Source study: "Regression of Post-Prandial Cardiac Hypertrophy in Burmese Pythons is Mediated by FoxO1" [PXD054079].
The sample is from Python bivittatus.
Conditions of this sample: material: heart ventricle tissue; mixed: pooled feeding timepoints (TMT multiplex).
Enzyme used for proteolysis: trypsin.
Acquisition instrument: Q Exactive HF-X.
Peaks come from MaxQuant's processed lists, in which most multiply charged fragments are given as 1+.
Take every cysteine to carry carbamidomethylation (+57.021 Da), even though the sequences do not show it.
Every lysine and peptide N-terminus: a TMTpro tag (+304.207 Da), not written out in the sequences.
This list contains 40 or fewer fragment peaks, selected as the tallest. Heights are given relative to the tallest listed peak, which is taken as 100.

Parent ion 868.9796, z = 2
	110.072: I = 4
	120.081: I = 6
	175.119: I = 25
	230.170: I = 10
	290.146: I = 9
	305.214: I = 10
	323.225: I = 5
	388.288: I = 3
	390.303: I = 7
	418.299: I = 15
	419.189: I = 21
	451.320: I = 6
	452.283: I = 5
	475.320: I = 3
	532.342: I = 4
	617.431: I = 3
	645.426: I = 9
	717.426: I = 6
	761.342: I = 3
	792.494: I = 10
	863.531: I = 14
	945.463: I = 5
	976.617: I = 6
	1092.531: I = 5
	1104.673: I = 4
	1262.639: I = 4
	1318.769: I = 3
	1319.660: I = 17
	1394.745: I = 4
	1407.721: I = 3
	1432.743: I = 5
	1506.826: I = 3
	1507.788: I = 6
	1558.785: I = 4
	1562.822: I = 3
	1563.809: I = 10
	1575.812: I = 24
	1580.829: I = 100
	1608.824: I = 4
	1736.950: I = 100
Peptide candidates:
* LGGLFAIQVDEDR - 99%
Theoretical neutral mass: 1735.9429 Da
Mass error: +1.0 ppm
Intensity explained: 58%
Bond coverage: 11 of 12
From protein: Laminin subunit alpha-2 (LAMA2, A0A9F5ICV6)
Location: 2091-2103
Identified fragments: 175.119 is y1; 290.146 is y2; 419.189 is y3; 761.342 is y6; 945.463 is y8; 1092.531 is y9; 1262.639 is y11; 1319.660 is y12; 418.299 is b1; 475.320 is b2; 532.342 is b3; 645.426 is b4; 792.494 is b5; 863.531 is b6; 976.617 is b7; 1104.673 is b8; 1318.769 is b10; 390.303 is a1; 617.431 is a4; 1736.950 is prec; 120.081 is F immonium; 305.214 is cleaved tag